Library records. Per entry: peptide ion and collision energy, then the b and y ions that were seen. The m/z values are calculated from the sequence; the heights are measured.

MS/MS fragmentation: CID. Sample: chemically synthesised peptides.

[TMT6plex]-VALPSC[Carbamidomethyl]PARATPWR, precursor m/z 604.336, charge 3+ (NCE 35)
m/z 175.1190 (I=6) <y1>
m/z 229.6292 (I=3) <y3²⁺>
m/z 280.1530 (I=1) <y4²⁺>
m/z 329.2386 (I=23) <b1>
m/z 393.7221 (I=1) <y6²⁺>
m/z 400.2757 (I=28) <b2>
m/z 429.2407 (I=1) <y7²⁺>
m/z 458.2510 (I=14) <y3>
m/z 477.7670 (I=13) <y8²⁺>
m/z 513.3598 (I=81) <b3>
m/z 557.7823 (I=4) <y9²⁺>
m/z 559.2987 (I=10) <y4>
m/z 591.3367 (I=25) <b9²⁺>
m/z 610.4125 (I=2) <b4>
m/z 626.8553 (I=5) <b10²⁺>
m/z 630.3358 (I=19) <y5>
m/z 649.8248 (I=41) <y11²⁺>
m/z 677.3792 (I=52) <b11²⁺>
m/z 697.4446 (I=23) <b5>
m/z 706.3668 (I=28) <y12²⁺>
m/z 725.9055 (I=4) <b12²⁺>
m/z 741.8854 (I=100) <y13²⁺>
m/z 818.9452 (I=99) <b13²⁺>
m/z 857.4752 (I=22) <y7>
m/z 954.5280 (I=1) <y8>
m/z 1025.5651 (I=2) <b8>
m/z 1353.7510 (I=1) <b11>

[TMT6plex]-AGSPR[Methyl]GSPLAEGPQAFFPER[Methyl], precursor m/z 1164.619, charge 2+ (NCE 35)
m/z 358.2288 (I=2) <b2>
m/z 415.2299 (I=5) <y3>
m/z 445.2608 (I=12) <b3>
m/z 542.3136 (I=1) <b4>
m/z 562.2984 (I=5) <y4>
m/z 569.3325 (I=1) <b10²⁺>
m/z 631.8118 (I=1) <y11²⁺>
m/z 633.8538 (I=7) <b11²⁺>
m/z 662.3646 (I=3) <b12²⁺>
m/z 709.3668 (I=7) <y5>
m/z 710.8909 (I=4) <b13²⁺>
m/z 712.4304 (I=8) <b5>
m/z 769.4518 (I=4) <b6>
m/z 774.9202 (I=14) <b14²⁺>
m/z 780.4039 (I=6) <y6>
m/z 808.9070 (I=1) <y15²⁺>
m/z 810.4388 (I=37) <b15²⁺>
m/z 856.4838 (I=9) <b7>
m/z 883.9730 (I=21) <b16²⁺>
m/z 893.9654 (I=1) <y16²⁺>
m/z 908.4625 (I=1) <y7>
m/z 942.4918 (I=24) <y17²⁺>
m/z 953.5366 (I=2) <b8>
m/z 957.5072 (I=40) <b17²⁺>
m/z 986.0078 (I=4) <y18²⁺>
m/z 1005.5153 (I=10) <y8>
m/z 1014.5185 (I=7) <y19²⁺>
m/z 1062.5367 (I=100) <y9>
m/z 1066.6206 (I=6) <b9>
m/z 1070.5549 (I=16) <b19²⁺>
m/z 1137.6577 (I=38) <b10>
m/z 1191.5793 (I=4) <y10>
m/z 1262.6165 (I=7) <y11>
m/z 1266.7003 (I=80) <b11>
m/z 1323.7218 (I=9) <b12>
m/z 1375.7004 (I=2) <y12>
m/z 1472.7533 (I=15) <y13>
m/z 1548.8331 (I=4) <b14>
m/z 1559.7853 (I=6) <y14>
m/z 1616.8068 (I=20) <y15>
m/z 1619.8702 (I=7) <b15>
m/z 1766.9387 (I=9) <b16>
m/z 1883.9763 (I=2) <y17>
m/z 1914.0071 (I=15) <b17>

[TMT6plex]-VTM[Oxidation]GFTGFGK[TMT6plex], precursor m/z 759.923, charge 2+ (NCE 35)
m/z 329.2386 (I=82) <b1>
m/z 376.2757 (I=30) <y1>
m/z 430.2863 (I=44) <b2>
m/z 433.2972 (I=58) <y2>
m/z 577.3217 (I=18) <b3>
m/z 580.3656 (I=29) <y3>
m/z 595.8075 (I=3) <y9²⁺>
m/z 634.3431 (I=13) <b4>
m/z 637.3871 (I=90) <y4>
m/z 738.4348 (I=100) <y5>
m/z 781.4116 (I=29) <b5>
m/z 882.4592 (I=28) <b6>
m/z 885.5032 (I=29) <y6>
m/z 939.4807 (I=11) <b7>
m/z 942.5247 (I=86) <y7>
m/z 1086.5492 (I=29) <b8>
m/z 1089.5601 (I=20) <y8>
m/z 1143.5706 (I=16) <b9>
m/z 1190.6077 (I=72) <y9>

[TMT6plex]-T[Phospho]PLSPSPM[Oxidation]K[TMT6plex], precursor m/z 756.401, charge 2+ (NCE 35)
m/z 376.2757 (I=2) <y1>
m/z 411.1842 (I=24) <b1>
m/z 620.3639 (I=4) <y3>
m/z 621.3210 (I=7) <b3>
m/z 707.3959 (I=100) <y4>
m/z 708.3531 (I=20) <b4>
m/z 804.4487 (I=17) <y5>
m/z 805.4058 (I=9) <b5>
m/z 891.4807 (I=5) <y6>
m/z 892.4379 (I=3) <b6>
m/z 1101.6176 (I=33) <y8>

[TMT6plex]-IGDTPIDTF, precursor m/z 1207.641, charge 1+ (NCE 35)
m/z 400.2757 (I=2) <b2>
m/z 515.3027 (I=42) <b3>
m/z 592.2977 (I=3) <y5>
m/z 616.3503 (I=16) <b4>
m/z 693.3454 (I=2) <y6>
m/z 713.4031 (I=1) <b5>
m/z 826.4872 (I=10) <b6>
m/z 865.3938 (I=1) <y8>
m/z 941.5141 (I=100) <b7>
m/z 1042.5618 (I=26) <b8>

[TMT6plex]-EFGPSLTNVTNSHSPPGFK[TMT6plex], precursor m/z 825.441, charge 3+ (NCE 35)
m/z 339.2128 (I=2) <y4²⁺>
m/z 359.2128 (I=4) <b1>
m/z 376.2757 (I=6) <y1>
m/z 387.7392 (I=9) <y5²⁺>
m/z 431.2552 (I=1) <y6²⁺>
m/z 499.7847 (I=2) <y7²⁺>
m/z 506.2812 (I=4) <b2>
m/z 523.3442 (I=2) <y2>
m/z 543.3007 (I=1) <y8²⁺>
m/z 563.3027 (I=5) <b3>
m/z 580.3656 (I=10) <y3>
m/z 600.3221 (I=1) <y9²⁺>
m/z 650.8460 (I=3) <y10²⁺>
m/z 677.4184 (I=19) <y4>
m/z 700.3802 (I=2) <y11²⁺>
m/z 747.3875 (I=4) <b5>
m/z 757.4017 (I=2) <y12²⁺>
m/z 774.4711 (I=100) <y5>
m/z 807.4097 (I=11) <b13²⁺>
m/z 850.9257 (I=97) <b14²⁺>
m/z 860.4716 (I=7) <b6>
m/z 861.5032 (I=31) <y6>
m/z 864.4675 (I=1) <y14²⁺>
m/z 899.4521 (I=5) <b15²⁺>
m/z 947.9785 (I=2) <b16²⁺>
m/z 956.5099 (I=3) <y16²⁺>
m/z 961.5192 (I=5) <b7>
m/z 976.4892 (I=3) <b17²⁺>
m/z 985.0207 (I=4) <y17²⁺>
m/z 998.5621 (I=4) <y7>
m/z 1050.0234 (I=5) <b18²⁺>
m/z 1058.5549 (I=6) <y18²⁺>
m/z 1075.5621 (I=6) <b8>
m/z 1085.5941 (I=2) <y8>
m/z 1174.6306 (I=11) <b9>
m/z 1199.6371 (I=2) <y9>
m/z 1275.6782 (I=5) <b10>
m/z 1300.6847 (I=2) <y10>
m/z 1389.7212 (I=5) <b11>
m/z 1476.7532 (I=7) <b12>
m/z 1700.8441 (I=2) <b14>

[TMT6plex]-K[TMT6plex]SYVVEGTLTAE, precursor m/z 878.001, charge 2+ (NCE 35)
m/z 433.2293 (I=1) <y4>
m/z 582.8551 (I=35) <b6²⁺>
m/z 587.4281 (I=4) <b1>
m/z 591.2985 (I=1) <y6>
m/z 611.3658 (I=18) <b7²⁺>
m/z 661.8896 (I=81) <b8²⁺>
m/z 674.4601 (I=2) <b2>
m/z 718.4317 (I=75) <b9²⁺>
m/z 720.3410 (I=3) <y7>
m/z 768.9555 (I=100) <b10²⁺>
m/z 804.4741 (I=30) <b11²⁺>
m/z 819.4094 (I=2) <y8>
m/z 837.5234 (I=5) <b3>
m/z 936.5919 (I=14) <b4>
m/z 1035.6603 (I=20) <b5>
m/z 1164.7029 (I=16) <b6>
m/z 1221.7244 (I=5) <b7>
m/z 1322.7720 (I=8) <b8>
m/z 1435.8561 (I=5) <b9>

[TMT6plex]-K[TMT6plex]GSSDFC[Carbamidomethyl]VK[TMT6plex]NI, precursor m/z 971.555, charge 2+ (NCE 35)
m/z 587.4281 (I=13) <b1>
m/z 603.4027 (I=10) <y3>
m/z 644.4496 (I=3) <b2>
m/z 670.3577 (I=1) <b8²⁺>
m/z 702.4711 (I=4) <y4>
m/z 731.4816 (I=4) <b3>
m/z 818.5136 (I=2) <b4>
m/z 848.9866 (I=47) <b9²⁺>
m/z 862.5018 (I=6) <y5>
m/z 906.0081 (I=100) <b10²⁺>
m/z 933.5406 (I=64) <b5>
m/z 1009.5702 (I=44) <y6>
m/z 1080.6090 (I=5) <b6>
m/z 1124.5972 (I=3) <y7>
m/z 1211.6292 (I=4) <y8>
m/z 1240.6396 (I=6) <b7>
m/z 1298.6613 (I=3) <y9>
m/z 1339.7080 (I=9) <b8>
m/z 1355.6826 (I=17) <y10>

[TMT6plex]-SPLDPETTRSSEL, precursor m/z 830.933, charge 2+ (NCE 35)
m/z 317.2022 (I=6) <b1>
m/z 527.3391 (I=2) <b3>
m/z 613.8326 (I=1) <b9²⁺>
m/z 624.3093 (I=3) <y11²⁺>
m/z 642.3660 (I=88) <b4>
m/z 692.3574 (I=1) <y6>
m/z 765.3859 (I=7) <b12²⁺>
m/z 793.4050 (I=5) <y7>
m/z 868.4614 (I=3) <b6>
m/z 1019.5004 (I=100) <y9>
m/z 1134.5273 (I=1) <y10>
m/z 1344.6642 (I=7) <y12>